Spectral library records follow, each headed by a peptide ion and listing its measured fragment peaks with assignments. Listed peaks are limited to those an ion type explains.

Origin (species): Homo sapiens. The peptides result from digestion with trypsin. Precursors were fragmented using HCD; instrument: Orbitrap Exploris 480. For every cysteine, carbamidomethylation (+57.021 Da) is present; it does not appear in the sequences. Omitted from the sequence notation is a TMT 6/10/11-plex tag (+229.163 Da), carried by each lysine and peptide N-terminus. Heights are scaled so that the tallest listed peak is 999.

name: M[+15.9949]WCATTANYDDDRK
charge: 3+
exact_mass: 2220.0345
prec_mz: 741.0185
m/e,rel. int.,label
136.08,103,imm(Y)
159.09,111,imm(W)
230.17,999,cleaved tag
266.69,439,y2++
324.21,475,y3++
376.28,294,y1
377.20,81,b1
381.72,250,y4++
532.38,99,y2
613.30,81,y8++
647.40,117,y3
659.32,142,b3-CH4SO
714.35,100,y10++
719.69,903,precursor-CH4SO+++
922.92,119,y13++
1326.65,183,y9
Match confidence: very strong, 99%

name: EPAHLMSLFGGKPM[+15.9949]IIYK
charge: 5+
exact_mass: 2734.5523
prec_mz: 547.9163
m/e,rel. int.,label
110.07,227,imm(H)
120.08,368,imm(F)
136.08,357,imm(Y)
230.17,370,cleaved tag
245.10,131,internal-PM[+15.9949]
332.68,602,b4++
376.27,658,y1
389.23,373,b5++
454.75,174,b6++
472.31,268,internal-GGK
489.26,322,b7-H2O++
498.26,153,b7++
527.30,247,b3
539.34,999,y2
545.80,166,b8-H2O++
554.79,91,b8++
576.33,256,b12+++
576.66,321,b12+++ 13C
619.38,195,internal-FGGK
652.42,234,y3
664.36,197,b4
765.50,107,y4
Match confidence: very strong, 98%